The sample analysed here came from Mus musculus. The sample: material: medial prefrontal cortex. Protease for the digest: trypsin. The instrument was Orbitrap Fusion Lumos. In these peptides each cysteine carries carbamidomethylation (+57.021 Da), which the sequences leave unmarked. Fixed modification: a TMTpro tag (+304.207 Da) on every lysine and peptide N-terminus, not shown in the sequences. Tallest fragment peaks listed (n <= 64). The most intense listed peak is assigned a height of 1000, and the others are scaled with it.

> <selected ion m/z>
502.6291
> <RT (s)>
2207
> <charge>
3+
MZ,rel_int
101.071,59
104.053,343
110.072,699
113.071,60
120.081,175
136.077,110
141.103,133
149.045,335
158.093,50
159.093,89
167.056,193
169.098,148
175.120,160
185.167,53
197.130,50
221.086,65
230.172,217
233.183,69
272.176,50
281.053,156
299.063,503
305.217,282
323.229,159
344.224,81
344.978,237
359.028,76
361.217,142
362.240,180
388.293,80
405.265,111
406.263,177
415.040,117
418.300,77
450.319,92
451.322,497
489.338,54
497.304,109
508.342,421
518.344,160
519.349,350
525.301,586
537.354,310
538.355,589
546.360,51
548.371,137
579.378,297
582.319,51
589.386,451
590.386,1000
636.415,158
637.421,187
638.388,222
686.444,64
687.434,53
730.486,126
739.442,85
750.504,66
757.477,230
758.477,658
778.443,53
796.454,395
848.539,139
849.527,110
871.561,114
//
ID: GYLTGMAGK, firm, 99%
PTMs: only the fixed ones
Calculated monoisotopic mass: 1504.8569 Da
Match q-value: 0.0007
Organism: Mus musculus
Measured neutral mass: 1504.865 Da
Residues the ladder does not order: none
Ion assignments: 525.301: b2, 451.322: y1, 508.342: y2, 796.454: b5, 104.053: immonium M, 579.378: y3, 305.217: whole tag, 638.388: b3, 362.240: b1, 136.077: immonium Y, 497.304: a2, 739.442: b4, 778.443: b5-H2O
Apparently also in the isolation window: TIAPALVSK/3 at m/z 503.33, with 519.349: b2, 538.355: y2, 590.386: b3, 637.421: y3, 687.434: b4, 750.504: y4, 758.477: b5, 871.561: b6